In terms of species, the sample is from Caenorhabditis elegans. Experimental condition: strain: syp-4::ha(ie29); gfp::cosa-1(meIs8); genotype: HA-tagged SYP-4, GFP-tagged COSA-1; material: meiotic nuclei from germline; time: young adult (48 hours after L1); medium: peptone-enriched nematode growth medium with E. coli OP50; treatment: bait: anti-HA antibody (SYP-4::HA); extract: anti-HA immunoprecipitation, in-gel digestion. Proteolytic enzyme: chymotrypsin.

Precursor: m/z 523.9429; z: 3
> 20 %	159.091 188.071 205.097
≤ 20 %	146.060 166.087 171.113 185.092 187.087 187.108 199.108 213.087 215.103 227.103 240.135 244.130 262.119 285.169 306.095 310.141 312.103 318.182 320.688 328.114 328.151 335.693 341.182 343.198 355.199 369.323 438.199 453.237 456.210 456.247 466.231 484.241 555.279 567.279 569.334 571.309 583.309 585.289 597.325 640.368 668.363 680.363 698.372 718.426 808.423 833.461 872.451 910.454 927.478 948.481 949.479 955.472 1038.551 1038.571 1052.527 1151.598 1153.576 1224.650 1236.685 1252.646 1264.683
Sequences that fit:
* TPEKELPDKDVLW, probability 99%
Calculated monoisotopic mass: 1568.8086 Da | Error: -1.1 ppm | Bonds covered: 10 of 12
Peak identities: y1 at 205.097 | y2 at 318.182 | y7 at 872.451 | b2 at 199.108 | b3 at 328.151 | b4 at 456.247 | b5 at 585.289 | b6 at 698.372 | b8 at 910.454 | b9 at 1038.551 | b10 at 1153.576 | b11 at 1252.646 | y1-H2O at 187.087 | b3-H2O at 310.141 | b5-H2O at 567.279 | b6-H2O at 680.363 | a2 at 171.113 | a11 at 1224.650 | internal PDK at 341.182 | internal KDV at 343.198 | internal PEK at 355.199 | internal PDKD at 456.210 | internal PEKE at 484.241 | internal PDKDV at 555.279 | internal PEKEL at 597.325 | internal PDKDVL at 668.363 | imm. W at 159.091